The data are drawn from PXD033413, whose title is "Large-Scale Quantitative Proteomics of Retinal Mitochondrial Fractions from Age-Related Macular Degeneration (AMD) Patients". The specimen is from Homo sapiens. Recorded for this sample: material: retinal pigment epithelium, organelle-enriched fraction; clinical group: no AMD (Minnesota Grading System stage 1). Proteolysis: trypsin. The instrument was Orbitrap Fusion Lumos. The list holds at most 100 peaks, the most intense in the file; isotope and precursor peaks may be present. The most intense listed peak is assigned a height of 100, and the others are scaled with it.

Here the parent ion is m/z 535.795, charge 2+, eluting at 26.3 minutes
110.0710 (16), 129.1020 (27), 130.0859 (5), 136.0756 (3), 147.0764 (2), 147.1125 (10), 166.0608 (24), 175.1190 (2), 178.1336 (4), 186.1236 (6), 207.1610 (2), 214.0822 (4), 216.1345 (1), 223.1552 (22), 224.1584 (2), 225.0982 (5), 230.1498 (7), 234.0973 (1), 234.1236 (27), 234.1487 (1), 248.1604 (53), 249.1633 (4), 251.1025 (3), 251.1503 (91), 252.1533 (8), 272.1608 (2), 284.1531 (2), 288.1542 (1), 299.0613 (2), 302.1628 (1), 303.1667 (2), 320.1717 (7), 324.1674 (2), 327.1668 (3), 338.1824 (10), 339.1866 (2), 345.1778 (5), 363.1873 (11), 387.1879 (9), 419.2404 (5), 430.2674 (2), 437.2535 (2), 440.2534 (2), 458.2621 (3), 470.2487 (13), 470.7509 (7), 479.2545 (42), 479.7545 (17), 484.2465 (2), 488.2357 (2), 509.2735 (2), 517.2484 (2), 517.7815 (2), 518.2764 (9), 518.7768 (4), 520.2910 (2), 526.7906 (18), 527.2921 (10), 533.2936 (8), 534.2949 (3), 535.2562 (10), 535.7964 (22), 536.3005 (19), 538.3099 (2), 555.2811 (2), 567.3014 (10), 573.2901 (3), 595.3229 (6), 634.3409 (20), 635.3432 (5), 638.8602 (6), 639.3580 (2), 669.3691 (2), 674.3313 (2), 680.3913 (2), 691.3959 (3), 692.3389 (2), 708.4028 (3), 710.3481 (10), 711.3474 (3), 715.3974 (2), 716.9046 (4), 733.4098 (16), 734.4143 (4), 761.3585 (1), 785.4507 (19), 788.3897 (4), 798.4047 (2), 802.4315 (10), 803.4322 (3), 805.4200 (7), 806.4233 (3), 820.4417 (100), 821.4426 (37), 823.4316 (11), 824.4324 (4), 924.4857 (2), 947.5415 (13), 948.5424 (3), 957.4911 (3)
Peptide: LHSVTGIDTK [0.99]
Modified residues: none
Molecular formula: C46H79N13O16
From protein: Bestrophin-1 (BEST1, O76090)
Location: 489-498
Measured neutral mass: 1069.575 Da
Residues the ladder does not order: none
Fragment matches: {"110.0710": "immonium H", "129.1020": "y1-H2O", "130.0859": "y1-NH3", "147.1125": "y1", "223.1552": "a2", "224.1584": "a2 isotope", "225.0982": "int HS", "230.1498": "y2-H2O", "248.1604": "y2", "249.1633": "y2 isotope", "251.1503": "b2", "252.1533": "b2 isotope", "272.1608": "int TGI", "288.1542": "int SVT", "320.1717": "b3-H2O", "324.1674": "int HSV", "338.1824": "b3", "339.1866": "b3 isotope", "345.1778": "y3-H2O", "363.1873": "y3", "387.1879": "int TGID", "419.2404": "b4-H2O", "437.2535": "b4", "458.2621": "y4-H2O", "470.2487": "y9-H2O++", "470.7509": "y9-H2O++ isotope", "479.2545": "y9++", "479.7545": "y9++ isotope", "520.2910": "b5-H2O", "526.7906": "p-H2O++", "527.2921": "p-H2O++ isotope", "533.2936": "y5", "534.2949": "y5 isotope", "535.7964": "p++", "536.3005": "p++ isotope", "595.3229": "b6", "634.3409": "y6", "635.3432": "y6 isotope", "708.4028": "b7", "715.3974": "y7-H2O", "733.4098": "y7", "734.4143": "y7 isotope", "802.4315": "y8-H2O", "803.4322": "y8-H2O isotope", "805.4200": "b8-H2O", "806.4233": "b8-H2O isotope", "820.4417": "y8", "821.4426": "y8 isotope", "823.4316": "b8", "824.4324": "b8 isotope", "924.4857": "b9"}